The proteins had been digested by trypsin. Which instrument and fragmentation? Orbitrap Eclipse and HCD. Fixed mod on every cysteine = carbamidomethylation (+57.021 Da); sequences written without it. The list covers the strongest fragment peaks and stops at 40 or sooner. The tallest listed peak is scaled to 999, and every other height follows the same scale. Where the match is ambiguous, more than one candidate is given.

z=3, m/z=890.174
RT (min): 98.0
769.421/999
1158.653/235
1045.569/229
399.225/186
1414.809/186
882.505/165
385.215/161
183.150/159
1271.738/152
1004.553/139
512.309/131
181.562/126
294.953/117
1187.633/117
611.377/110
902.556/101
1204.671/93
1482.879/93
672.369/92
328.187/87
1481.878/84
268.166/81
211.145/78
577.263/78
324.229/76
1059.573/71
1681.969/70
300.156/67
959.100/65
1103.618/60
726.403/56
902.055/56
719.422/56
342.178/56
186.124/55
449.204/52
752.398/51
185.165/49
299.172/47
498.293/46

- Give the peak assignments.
  672.37 (y6); 769.42 (y7 +P); 385.22 (y7^2); 882.51 (y8 +I); 1045.57 (y9 +Y); 1158.65 (y10 +I); 1271.74 (y11 +I); 1481.88 (y13 +PI); 328.19 (b3 +IVD); 399.23 (b4 +A); 512.31 (b5 +L); 611.38 (b6 +V); 726.40 (b7 +D); 1059.57 (b9 +YK[Acetyl]); 1187.63 (b10 +Q); 752.40 (y7-NH3); 185.17 (a2); 183.15 (int(PI-CO)); 211.15 (int(PI)); 299.17 (int(K[Acetyl]Q)); 300.16 (int(DAL)); 324.23 (int(PII)); 449.20 (int(DYK[Acetyl])); 577.26 (int(DYK[Acetyl]Q)); 1482.88 (y13+i)

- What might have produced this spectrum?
  - IVDALVDYK[Acetyl]QPIIIYIPPTGELR	almost certain

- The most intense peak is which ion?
  Ion y7 is the peak at m/z 769.421: the last 7 residues (PPTGELR), charge 1+.